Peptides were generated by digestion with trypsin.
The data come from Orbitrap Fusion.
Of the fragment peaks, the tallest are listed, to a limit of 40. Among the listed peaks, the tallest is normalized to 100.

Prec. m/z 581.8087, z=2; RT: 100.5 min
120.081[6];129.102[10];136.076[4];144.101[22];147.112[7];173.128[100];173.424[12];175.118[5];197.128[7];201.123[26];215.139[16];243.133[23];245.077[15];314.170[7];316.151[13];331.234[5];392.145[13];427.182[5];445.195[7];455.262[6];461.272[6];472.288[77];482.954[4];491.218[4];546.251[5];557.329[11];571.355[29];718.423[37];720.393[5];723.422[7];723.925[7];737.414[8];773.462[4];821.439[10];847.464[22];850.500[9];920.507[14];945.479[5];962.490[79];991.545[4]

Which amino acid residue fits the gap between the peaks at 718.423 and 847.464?
The interval measures 129.041 and matches glutamate (E), residue mass 129.043.

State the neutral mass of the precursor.
Taking the proton mass 1.00728 off the m/z and then multiplying by 2 gives 1161.603 Da.

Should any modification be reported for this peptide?
The answer is no.

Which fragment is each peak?
120.081	imm F
173.128	a2
175.118	y1
197.128	VP internal
201.123	b2
245.077	DE internal
316.151	b3
392.145	DEF internal
427.182	b4-H2O
445.195	b4
455.262	y4-NH3
472.288	y4
571.355	y5
718.423	y6
847.464	y7
962.490	y8

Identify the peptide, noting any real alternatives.
1. SIDEFVPLSR: 99%

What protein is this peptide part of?
DNA polymerase III subunit alpha (ABID13_001173, A0AA41FHJ1, Enterocloster citroniae), residues 517 to 526; the same sequence is also encoded elsewhere (other genes: 2).